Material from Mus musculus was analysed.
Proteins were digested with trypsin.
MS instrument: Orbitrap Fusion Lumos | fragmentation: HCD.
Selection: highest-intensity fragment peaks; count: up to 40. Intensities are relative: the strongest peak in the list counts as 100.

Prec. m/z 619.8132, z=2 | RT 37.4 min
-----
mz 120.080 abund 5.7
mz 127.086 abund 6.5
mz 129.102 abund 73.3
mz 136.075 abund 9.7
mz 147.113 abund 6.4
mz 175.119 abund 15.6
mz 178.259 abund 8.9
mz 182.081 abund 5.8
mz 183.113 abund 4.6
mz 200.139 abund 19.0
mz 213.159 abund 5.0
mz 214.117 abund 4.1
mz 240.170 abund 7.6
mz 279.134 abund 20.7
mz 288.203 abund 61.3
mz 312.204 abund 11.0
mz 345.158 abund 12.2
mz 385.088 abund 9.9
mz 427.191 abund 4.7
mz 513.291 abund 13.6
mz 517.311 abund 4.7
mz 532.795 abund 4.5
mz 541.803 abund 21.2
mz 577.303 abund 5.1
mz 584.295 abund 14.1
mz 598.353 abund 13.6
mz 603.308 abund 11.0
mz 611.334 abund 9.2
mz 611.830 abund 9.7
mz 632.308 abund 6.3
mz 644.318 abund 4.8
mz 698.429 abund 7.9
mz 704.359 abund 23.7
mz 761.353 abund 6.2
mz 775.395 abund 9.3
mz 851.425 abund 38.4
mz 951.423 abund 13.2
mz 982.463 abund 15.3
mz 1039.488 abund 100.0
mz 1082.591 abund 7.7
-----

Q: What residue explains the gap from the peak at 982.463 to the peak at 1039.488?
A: Gap 57.025: glycine (G), residue mass 57.021.

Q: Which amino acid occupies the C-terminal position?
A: R, arginine.

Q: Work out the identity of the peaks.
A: 175.119 -> y1 +R, 288.203 -> y2 +L, 603.308 -> y5 +AED, 704.359 -> y6 +T, 851.425 -> y7 +F, 982.463 -> y8 +M, 1039.488 -> y9 +G, 584.295 -> y10++ +K, 200.139 -> b2 +AK, 951.423 -> b9, 183.113 -> b2-NH3, 120.080 -> Imm-F

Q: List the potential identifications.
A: AKGMFTAEDLR 99%

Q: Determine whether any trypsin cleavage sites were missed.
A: 1 skipped, after K2.

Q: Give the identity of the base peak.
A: What appears at m/z 1039.488 is y9, namely the last 9 residues (GMFTAEDLR), charge 1+.

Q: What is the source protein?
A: V-type proton ATPase subunit F (Atp6v1f, Q9D1K2), residues 109 to 119.

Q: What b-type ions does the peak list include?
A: b2 and b9.